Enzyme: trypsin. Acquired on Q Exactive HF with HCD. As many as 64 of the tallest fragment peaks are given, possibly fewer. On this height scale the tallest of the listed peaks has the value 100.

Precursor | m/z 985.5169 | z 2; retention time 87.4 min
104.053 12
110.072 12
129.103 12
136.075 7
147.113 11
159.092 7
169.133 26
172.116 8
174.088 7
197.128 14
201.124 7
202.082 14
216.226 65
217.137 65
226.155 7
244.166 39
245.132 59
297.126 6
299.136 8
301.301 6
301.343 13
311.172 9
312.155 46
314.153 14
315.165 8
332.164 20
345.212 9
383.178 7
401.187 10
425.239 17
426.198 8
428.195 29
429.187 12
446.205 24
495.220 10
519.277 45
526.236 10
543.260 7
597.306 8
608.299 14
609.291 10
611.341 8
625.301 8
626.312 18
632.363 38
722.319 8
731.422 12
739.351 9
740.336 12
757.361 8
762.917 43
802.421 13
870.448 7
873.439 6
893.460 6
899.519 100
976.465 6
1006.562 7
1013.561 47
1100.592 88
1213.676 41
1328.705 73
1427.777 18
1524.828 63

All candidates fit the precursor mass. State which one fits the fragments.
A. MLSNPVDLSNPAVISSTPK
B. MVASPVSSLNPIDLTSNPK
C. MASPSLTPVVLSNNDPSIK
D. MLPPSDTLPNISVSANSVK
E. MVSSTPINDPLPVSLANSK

Pick A, MLSNPVDLSNPAVISSTPK. How many b and y ions does each candidate match? 20 for A, 3 for B, 1 for C, 2 for D and 2 for E.

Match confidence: very high
Assignments: 899.519 = y9; 1100.592 = y11; 1328.705 = y13; 217.137 = a2; 1524.828 = y15; 245.132 = b2; 1013.561 = y10; 312.155 = int. PVD; 519.277 = y5; 762.917 = y15++; 1213.676 = y12; 244.166 = y2; 632.363 = y6; 428.195 = b4-H2O; 169.133 = int. PV-CO; 446.205 = b4; 332.164 = b3; 1427.777 = y14; 626.312 = int. PVDLSN; 425.239 = int. PVDL; 314.153 = b3-H2O; 197.128 = int. PV; 202.082 = int. SN; 104.053 = imm. M; 740.336 = b7-NH3; 731.422 = y7; 129.103 = y1-H2O; 147.113 = y1; 526.236 = b5-NH3; 345.212 = y3; 739.351 = b7-H2O; 311.172 = int. NPV; 625.301 = b6-NH3; 426.198 = int. NPVD; 757.361 = b7; 299.136 = int. SNP; 315.165 = int. LSN; 226.155 = y2-H2O; 543.260 = b5; 201.124 = int. LS; 174.088 = int. SN-CO; 870.448 = b8